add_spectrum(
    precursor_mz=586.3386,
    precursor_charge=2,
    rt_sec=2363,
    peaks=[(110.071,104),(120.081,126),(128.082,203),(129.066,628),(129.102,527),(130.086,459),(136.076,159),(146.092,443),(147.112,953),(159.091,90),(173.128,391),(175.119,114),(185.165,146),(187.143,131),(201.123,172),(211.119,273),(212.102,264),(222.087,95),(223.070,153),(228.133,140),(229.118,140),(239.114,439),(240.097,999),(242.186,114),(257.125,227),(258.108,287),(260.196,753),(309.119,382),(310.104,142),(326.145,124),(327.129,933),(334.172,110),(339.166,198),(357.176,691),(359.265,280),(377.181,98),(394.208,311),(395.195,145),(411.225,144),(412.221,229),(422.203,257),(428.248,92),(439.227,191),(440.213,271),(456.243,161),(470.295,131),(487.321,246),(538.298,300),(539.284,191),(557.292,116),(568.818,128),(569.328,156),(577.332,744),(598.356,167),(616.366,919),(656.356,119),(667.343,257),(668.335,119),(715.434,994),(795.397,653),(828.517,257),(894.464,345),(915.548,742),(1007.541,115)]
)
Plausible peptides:
  QQSLVEQVLK: 0.99
PTMs: none
Monoisotopic mass: 1170.6608 Da
Mass error: +1.5 ppm
Backbone bonds with an ion: 8 of 9
Precursor neutral mass: 1170.663 Da
Ion assignments:
* 240.097 = b2-NH3
* 715.434 = y6
* 147.112 = y1
* 327.129 = b3-NH3
* 616.366 = y5
* 260.196 = y2
* 577.332 = precursor-H2O 2+
* 915.548 = y8
* 357.176 = int. VEQ
* 795.397 = b7-H2O
* 129.102 = y1-H2O
* 130.086 = y1-NH3
* 239.114 = b2-H2O
* 173.128 = int. SL-CO
* 894.464 = b8-H2O
* 538.298 = b5-H2O
* 258.108 = int. EQ
* 359.265 = y3
* 440.213 = b4-NH3
* 667.343 = b6-H2O
* 828.517 = y7
* 487.321 = y4
* 257.125 = b2
* 339.166 = int. VEQ-H2O
* 439.227 = b4-H2O
* 539.284 = b5-NH3
* 201.123 = int. SL
* 598.356 = y5-H2O
* 456.243 = int. VEQV
* 228.133 = int. QV
* 229.118 = int. VE
* 470.295 = y4-NH3
* 326.145 = b3-H2O
* 1007.541 = b9-H2O
* 242.186 = y2-H2O
* 428.248 = int. QSLV

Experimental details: Digestion protease: trypsin. The spectra come from Q Exactive, and fragmentation was by HCD.